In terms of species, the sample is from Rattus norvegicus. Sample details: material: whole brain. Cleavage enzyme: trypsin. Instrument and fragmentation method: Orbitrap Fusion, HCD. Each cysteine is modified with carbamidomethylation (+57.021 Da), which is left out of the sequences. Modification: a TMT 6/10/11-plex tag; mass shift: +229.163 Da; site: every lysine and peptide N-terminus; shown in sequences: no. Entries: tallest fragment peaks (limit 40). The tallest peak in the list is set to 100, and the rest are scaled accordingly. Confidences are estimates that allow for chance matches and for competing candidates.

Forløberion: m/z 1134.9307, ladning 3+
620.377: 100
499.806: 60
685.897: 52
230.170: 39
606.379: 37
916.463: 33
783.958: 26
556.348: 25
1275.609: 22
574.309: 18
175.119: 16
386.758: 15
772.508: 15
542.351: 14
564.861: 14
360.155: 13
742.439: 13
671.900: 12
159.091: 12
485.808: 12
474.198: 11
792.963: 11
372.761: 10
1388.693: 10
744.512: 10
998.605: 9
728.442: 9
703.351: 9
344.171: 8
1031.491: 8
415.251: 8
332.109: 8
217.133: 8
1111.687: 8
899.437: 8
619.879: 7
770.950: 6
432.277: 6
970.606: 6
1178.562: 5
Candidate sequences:
1. GQKPELQMLTVSEDLPFDNVEGGVWR [0.99]
Calculated monoisotopic mass: 3401.7695 Da
Intensity explained: 81%
Protein: Alpha-mannosidase (Man2a2, A0A0G2JWG1)
Species: Rattus norvegicus
Observed mass: 3401.770 Da
Matched peaks: W immonium = 159.091, y1 = 175.119, intact tag = 230.170, int. SED = 332.109, y2-NH3 = 344.171, int. PFD = 360.155, b3++ = 386.758, b2 = 415.251, int. PFDN = 474.198, b5++ = 499.806, b6++ = 556.348, y5 = 574.309, b7++ = 620.377, b8++ = 685.897, y6 = 703.351, b9++ = 742.439, a3 = 744.512, b3 = 772.508, b10-H2O++ = 783.958, b10++ = 792.963, y8-NH3 = 899.437, y8 = 916.463, a5 = 970.606, b5 = 998.605, y9 = 1031.491, b6 = 1111.687, y10 = 1178.562, y11 = 1275.609, y12 = 1388.693